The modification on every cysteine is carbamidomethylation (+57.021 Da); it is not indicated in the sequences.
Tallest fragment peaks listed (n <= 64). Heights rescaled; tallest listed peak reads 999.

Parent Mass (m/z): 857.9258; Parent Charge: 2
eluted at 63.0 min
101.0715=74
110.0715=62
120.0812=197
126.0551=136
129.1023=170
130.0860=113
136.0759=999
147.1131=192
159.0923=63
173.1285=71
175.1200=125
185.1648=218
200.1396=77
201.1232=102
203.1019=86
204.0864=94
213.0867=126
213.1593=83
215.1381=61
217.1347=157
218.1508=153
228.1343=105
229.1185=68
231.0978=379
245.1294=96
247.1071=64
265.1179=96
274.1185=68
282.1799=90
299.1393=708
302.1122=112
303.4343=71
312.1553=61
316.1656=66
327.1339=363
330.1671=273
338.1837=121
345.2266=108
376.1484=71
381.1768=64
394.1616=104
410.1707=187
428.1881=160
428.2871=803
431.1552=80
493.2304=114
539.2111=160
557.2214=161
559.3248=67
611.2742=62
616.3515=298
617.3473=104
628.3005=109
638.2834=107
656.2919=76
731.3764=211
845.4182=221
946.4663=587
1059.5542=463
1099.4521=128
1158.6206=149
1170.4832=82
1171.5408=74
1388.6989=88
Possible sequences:
1. YYTEVITNN(+0.98)GMPLAK, 99%
Modifications: deamidation on N9
Elemental formula: C77H119N17O25S
Calculated monoisotopic mass: 1713.8284 Da
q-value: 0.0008
Protein match: Lactase/phlorizin hydrolase (Lct, F8VPT3)
Residues: 1358-1372
Organism: Mus musculus
Stretches of unproven order: P12-L13
Matched peaks:
101.0715=74 (?)
110.0715=62 (?)
120.0812=197 (?)
126.0551=136 (?)
129.1023=170 (y1-18)
130.0860=113 (y1-17)
136.0759=999 (imm Y)
147.1131=192 (y1)
159.0923=63 (?)
173.1285=71 (?)
175.1200=125 (?)
185.1648=218 (internal VI-28)
200.1396=77 (y2-18)
201.1232=102 (y2-17)
203.1019=86 (internal TE-28)
204.0864=94 (?)
213.0867=126 (internal TE-18)
213.1593=83 (internal VI)
215.1381=61 (internal IT)
217.1347=157 (?)
218.1508=153 (y2)
228.1343=105 (?)
229.1185=68 (internal EV)
231.0978=379 (internal TE)
245.1294=96 (?)
247.1071=64 (internal YT-18)
265.1179=96 (internal YT)
274.1185=68 (?)
282.1799=90 (internal PLA)
299.1393=708 (a2)
302.1122=112 (?)
303.4343=71 (?)
312.1553=61 (internal TEV-18)
316.1656=66 (?)
327.1339=363 (b2)
330.1671=273 (internal TEV)
338.1837=121 (?)
345.2266=108 (?)
376.1484=71 (internal YTE-18)
381.1768=64 (?)
394.1616=104 (internal YTE)
410.1707=187 (b3-18)
428.1881=160 (b3)
428.2871=803 (y4)
431.1552=80 (?)
493.2304=114 (internal YTEV)
539.2111=160 (b4-18)
557.2214=161 (b4)
559.3248=67 (y5)
611.2742=62 (?)
616.3515=298 (y6)
617.3473=104 (?)
628.3005=109 (a5)
638.2834=107 (b5-18)
656.2919=76 (b5)
731.3764=211 (y7)
845.4182=221 (y8)
946.4663=587 (y9)
1059.5542=463 (y10)
1099.4521=128 (?)
1158.6206=149 (y11)
1170.4832=82 (?)
1171.5408=74 (?)
1388.6989=88 (y13)

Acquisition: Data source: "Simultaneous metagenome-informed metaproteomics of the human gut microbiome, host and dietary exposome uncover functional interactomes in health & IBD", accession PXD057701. The study's record names Homo sapiens and Mus musculus. The protease here was trypsin. Dissociation method: HCD.